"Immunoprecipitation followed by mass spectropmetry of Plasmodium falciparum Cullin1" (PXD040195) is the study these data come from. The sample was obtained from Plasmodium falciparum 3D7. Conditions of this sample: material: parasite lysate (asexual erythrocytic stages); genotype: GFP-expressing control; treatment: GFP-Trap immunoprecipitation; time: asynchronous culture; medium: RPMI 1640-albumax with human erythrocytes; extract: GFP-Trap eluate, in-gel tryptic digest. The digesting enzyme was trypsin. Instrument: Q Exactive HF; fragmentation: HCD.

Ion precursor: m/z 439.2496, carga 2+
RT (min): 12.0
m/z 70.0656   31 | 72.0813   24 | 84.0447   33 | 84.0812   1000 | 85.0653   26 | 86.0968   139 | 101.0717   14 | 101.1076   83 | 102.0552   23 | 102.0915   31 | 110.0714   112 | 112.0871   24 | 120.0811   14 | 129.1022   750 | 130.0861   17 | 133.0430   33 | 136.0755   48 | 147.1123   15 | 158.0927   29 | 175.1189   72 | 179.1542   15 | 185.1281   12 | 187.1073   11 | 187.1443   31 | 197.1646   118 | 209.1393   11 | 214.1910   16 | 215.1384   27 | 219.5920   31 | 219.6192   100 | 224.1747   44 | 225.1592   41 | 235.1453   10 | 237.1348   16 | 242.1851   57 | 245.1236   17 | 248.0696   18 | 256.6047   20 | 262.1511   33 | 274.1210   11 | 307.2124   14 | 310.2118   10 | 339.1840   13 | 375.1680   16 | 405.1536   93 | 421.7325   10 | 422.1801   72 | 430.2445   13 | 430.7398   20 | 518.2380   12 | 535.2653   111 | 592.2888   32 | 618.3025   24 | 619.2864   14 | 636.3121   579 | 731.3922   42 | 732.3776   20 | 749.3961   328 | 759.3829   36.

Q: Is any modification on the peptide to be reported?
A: Yes. On the peptide: carbamidomethylation on C5.

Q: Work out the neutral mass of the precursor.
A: 876.485 Da, obtained as 2 × (m/z − 1.00728).

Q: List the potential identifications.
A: KLTIC(cam)SR, probability 99%

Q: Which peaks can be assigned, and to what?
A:
84.0812: imm. K-NH3
636.3121: y(5)
749.3961: y(6)
86.0968: imm. L/I
535.2653: y(4)
405.1536: y(3)-NH3
101.1076: a(1)
175.1189: y(1)
422.1801: y(3)
242.1851: b(2)
224.1747: b(2)-H2O
731.3922: y(6)-H2O
225.1592: b(2)-NH3
133.0430: imm. C(cam)
262.1511: y(2)
187.1443: int. LT-CO
158.0927: y(1)-NH3
215.1384: int. LT
618.3025: y(5)-H2O
112.0871: imm. R-NH3
430.7398: p-NH3^2+
248.0696: int. C(cam)S
245.1236: y(2)-NH3
214.1910: a(2)
375.1680: int. TIC(cam)
619.2864: y(5)-NH3
430.2445: p-H2O^2+
518.2380: y(4)-NH3
274.1210: int. IC(cam)

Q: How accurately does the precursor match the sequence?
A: The theoretical value, m/z 439.2498, yields a relative error of -0.5 ppm.